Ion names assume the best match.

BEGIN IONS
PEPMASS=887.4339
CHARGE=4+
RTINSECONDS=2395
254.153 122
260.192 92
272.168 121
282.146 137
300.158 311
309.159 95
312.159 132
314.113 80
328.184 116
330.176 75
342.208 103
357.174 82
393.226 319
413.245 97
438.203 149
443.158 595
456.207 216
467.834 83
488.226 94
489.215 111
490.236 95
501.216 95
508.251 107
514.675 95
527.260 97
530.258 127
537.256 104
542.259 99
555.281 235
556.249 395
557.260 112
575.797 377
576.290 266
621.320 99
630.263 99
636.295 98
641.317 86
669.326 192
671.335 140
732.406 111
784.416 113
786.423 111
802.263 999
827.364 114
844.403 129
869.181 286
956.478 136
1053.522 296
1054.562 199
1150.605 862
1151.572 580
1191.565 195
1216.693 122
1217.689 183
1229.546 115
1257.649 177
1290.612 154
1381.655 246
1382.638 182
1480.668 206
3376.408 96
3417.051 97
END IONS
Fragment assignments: 393.226 (y3), 508.251 (y4), 956.478 (y8), 1053.522 (y9), 1150.605 (y10), 575.797 (y10 2+), 1381.655 (y12), 314.113 (b3), 443.158 (b4), 556.249 (b5), 669.326 (b6), 490.236 (y4-H2O), 1151.572 (y22-NH3 2+), 328.184 (internal EVV), 456.207 (internal PAGTE), 489.215 (internal C[Carbamidomethyl]TLN), 530.258 (internal PPTAY)
Candidate peptides: {"C[Pyro-carbamidomethyl]LGELIC[Carbamidomethyl]TLNAANVPAGTEVVC[Carbamidomethyl]APPTAYIDFAR": 0.40}
Observed mass: 3545.706 Da

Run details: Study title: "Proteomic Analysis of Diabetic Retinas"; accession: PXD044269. The sample analysed here came from Mus musculus. The study asks how diabetes changes the retinal proteome and O-glycoproteome in mice. Retinas from streptozotocin-induced diabetic and vehicle-treated control mice were taken 12 weeks after injection and analysed by global GeLC-MS/MS proteomics, with a separate O-glycan enriched workflow. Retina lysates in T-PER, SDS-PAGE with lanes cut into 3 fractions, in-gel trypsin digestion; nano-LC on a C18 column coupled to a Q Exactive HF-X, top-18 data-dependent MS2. Recorded for this sample: strain: C57BL/6J; material: retina; extract: global proteome (no glycan enrichment). Proteolysis: trypsin. Ions fragmented via HCD.